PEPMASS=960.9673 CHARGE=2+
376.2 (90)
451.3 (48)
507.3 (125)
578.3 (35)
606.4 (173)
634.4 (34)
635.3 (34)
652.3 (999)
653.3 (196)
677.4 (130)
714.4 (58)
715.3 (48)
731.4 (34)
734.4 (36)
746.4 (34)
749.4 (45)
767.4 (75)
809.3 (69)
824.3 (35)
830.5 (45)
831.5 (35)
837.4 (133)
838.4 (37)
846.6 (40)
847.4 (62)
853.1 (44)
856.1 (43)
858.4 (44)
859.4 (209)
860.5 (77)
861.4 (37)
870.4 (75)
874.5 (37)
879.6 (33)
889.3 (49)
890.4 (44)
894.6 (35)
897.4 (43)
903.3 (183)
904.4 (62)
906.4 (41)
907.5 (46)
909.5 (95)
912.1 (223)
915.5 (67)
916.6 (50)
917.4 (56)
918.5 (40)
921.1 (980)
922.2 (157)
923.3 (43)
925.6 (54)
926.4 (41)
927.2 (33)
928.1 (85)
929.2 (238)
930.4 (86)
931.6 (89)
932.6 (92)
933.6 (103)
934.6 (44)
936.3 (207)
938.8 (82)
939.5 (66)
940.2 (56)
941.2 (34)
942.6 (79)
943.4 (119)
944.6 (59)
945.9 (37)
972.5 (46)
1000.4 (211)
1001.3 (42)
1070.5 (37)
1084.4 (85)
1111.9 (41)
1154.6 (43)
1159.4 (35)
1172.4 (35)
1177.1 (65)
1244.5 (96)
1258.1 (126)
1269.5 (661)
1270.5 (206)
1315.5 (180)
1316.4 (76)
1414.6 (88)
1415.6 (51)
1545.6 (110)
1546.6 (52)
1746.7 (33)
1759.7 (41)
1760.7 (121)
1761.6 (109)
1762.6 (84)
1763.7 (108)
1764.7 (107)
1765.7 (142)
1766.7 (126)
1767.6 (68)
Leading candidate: [TMTpro]-AMVAC[Carbamidomethyl]YPGN[Deamidated]GTGYVR, 0.99
Molecular formula: C77[13C]7H130N20[15N]2O25S2
Calculated mass: 1919.9194 Da
Bond coverage: 10 of 14
Neutral mass: 1919.920 Da
Peaks accounted for: b1 (376.2); b2 (507.3); b3 (606.4); y6 (652.3); y6 iso1 (653.3); b4 (677.4); y7-18 (749.4); y7 (767.4); a5 (809.3); y8 (824.3); b5 (837.4); b5 iso1 (838.4); y9-18 (903.3); a6 (972.5); b6 (1000.4); b6 iso1 (1001.3); y10 (1084.4); b8 (1154.6); y11 (1244.5); b9 (1269.5); b9 iso1 (1270.5); y12 (1315.5); y12 iso1 (1316.4); y13 (1414.6); y13 iso1 (1415.6); y14 (1545.6); y14 iso1 (1546.6); b14 (1746.7)

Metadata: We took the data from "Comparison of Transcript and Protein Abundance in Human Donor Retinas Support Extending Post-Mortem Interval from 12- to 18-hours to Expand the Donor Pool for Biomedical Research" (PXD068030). Sample origin: Homo sapiens. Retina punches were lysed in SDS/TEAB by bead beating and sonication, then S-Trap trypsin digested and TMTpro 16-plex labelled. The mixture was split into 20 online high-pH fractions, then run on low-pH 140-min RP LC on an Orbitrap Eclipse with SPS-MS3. The sample: material: retina (macular punch inferior to fovea); mixed in multiplex: post-mortem interval 12 h and 18 h, 7 donors; fraction: high pH fraction 22% acetonitrile. Proteins were proteolysed with trypsin. Acquired on Orbitrap Eclipse with CID. Fragment masses are of low resolution, good to about 0.5 m/z.